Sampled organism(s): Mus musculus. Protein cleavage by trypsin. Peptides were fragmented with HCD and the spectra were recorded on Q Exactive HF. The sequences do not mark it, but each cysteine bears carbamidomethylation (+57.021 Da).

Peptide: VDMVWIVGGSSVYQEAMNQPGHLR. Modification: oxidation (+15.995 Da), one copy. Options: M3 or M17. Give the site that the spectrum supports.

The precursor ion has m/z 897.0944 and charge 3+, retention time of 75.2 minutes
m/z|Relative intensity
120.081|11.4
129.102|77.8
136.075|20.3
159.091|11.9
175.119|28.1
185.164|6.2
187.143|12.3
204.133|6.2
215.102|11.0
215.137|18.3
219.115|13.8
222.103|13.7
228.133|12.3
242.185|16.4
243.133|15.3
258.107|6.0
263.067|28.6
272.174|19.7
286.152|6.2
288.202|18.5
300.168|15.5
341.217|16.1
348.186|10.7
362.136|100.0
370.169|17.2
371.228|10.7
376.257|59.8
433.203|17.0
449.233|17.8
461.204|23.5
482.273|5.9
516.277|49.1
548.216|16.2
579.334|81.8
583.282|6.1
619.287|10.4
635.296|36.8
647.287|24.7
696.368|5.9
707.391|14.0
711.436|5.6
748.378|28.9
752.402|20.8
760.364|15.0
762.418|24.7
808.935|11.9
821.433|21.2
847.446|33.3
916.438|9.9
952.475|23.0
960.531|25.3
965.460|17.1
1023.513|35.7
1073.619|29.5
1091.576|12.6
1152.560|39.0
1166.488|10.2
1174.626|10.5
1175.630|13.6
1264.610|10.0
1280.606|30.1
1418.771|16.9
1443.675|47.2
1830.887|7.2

Placement on M3 fits b3 at 362.136, y10 at 1152.560 and y12 at 1443.675; placement on M17 does not. The site turns out to be M3: VDM(ox)VWIVGGSSVYQEAMNQPGHLR.

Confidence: 99%
Labelled peaks: y1 (175.119), y2 (288.202), y5 (579.334), y6 (707.391), y7 (821.433), y8 (952.475), y9 (1023.513), y10 (1152.560), y11 (1280.606), y12 (1443.675), y18 2+ (965.460), b2 (215.102), b3 (362.136), b4 (461.204), b5 (647.287), b6 (760.364), b5-CH4SO (583.282), b6-CH4SO (696.368), a5 (619.287), int QE (258.107), int DM(ox) (263.067), int WI-CO (272.174), int VW (286.152), int WI (300.168), int DM(ox)VW (548.216), imm(Y) (136.075), imm(W) (159.091)
Probably co-isolated: LKEQLVQAVHDNQILIVIGETGSGK, charge 3, m/z 897.16; its peaks: y2 (204.133), b2 (242.185), y4 (348.186), b3 (371.228), y5 (449.233), y7 (635.296), b6 (711.436), y8 (748.378), y9 (847.446), y10 (960.531), y11 (1073.619)